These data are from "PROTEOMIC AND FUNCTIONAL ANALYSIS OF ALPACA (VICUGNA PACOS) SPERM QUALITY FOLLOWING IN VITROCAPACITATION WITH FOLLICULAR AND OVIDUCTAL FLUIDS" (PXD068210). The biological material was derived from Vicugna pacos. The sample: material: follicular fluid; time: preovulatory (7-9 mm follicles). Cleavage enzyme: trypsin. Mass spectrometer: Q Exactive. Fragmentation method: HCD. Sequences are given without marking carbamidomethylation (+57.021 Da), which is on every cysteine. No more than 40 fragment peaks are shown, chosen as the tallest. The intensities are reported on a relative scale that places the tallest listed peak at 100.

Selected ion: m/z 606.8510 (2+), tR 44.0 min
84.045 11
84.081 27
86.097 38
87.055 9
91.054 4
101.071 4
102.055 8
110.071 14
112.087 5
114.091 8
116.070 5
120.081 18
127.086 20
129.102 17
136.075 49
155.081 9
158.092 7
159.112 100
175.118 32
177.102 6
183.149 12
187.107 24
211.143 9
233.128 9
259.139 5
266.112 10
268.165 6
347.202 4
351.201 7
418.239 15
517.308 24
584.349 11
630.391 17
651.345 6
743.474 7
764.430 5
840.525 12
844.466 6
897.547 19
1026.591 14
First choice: SVEGPLLVAATR 0.99
Formula: C53H93N15O17
Monoisotopic mass: 1211.6874 Da
Precursor mass error: +0.0 ppm
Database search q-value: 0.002
Species: Vicugna pacos
Neutral mass: 1211.687 Da
Termini: one end was not made by the enzyme
Stretches of unproven order: S1-V2, A10-T11
Peak labels:
  84.045 imm. E-H2O
  86.097 imm. L/I
  102.055 imm. E
  112.087 imm. R-NH3
  127.086 internal-GP-CO
  155.081 internal-GP
  158.092 y1-NH3
  159.112 a2
  175.118 y1
  183.149 internal-PL-CO
  187.107 b2
  211.143 internal-PL
  259.139 y2-NH3
  268.165 internal-GPL
  347.202 y3
  418.239 y4
  517.308 y5
  630.391 y6
  743.474 y7
  840.525 y8
  897.547 y9
  1026.591 y10